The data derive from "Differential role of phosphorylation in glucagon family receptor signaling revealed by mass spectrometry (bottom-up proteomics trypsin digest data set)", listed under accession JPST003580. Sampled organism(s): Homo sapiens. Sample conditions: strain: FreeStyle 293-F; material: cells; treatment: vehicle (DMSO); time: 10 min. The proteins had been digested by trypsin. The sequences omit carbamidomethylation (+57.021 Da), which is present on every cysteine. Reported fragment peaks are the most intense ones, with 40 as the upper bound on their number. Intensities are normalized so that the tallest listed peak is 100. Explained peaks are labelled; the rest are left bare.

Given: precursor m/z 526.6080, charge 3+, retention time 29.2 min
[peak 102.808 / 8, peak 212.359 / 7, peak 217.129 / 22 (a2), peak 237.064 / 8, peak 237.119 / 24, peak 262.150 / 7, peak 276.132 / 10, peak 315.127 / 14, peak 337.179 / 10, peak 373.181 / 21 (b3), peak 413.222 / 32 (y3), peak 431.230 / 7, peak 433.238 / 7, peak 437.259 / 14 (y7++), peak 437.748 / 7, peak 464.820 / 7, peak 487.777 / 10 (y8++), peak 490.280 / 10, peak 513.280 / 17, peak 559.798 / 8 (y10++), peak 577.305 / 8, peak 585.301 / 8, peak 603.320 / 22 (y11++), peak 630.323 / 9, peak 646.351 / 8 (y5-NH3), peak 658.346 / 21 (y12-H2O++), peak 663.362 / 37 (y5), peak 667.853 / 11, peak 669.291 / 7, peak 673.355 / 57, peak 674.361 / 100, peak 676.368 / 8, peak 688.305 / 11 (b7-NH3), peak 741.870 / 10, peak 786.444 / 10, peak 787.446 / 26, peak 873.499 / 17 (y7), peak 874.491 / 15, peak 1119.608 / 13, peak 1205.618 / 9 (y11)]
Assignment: PFQSGSTPLHLTHR (0.90)
Calculated mass: 1576.8110 Da
Precursor mass error: -5.6 ppm
Intensity explained: 36%
Bonds covered: 6 of 13
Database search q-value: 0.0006
Source protein: WD repeat and HMG-box DNA-binding protein 1 (WDHD1, O75717)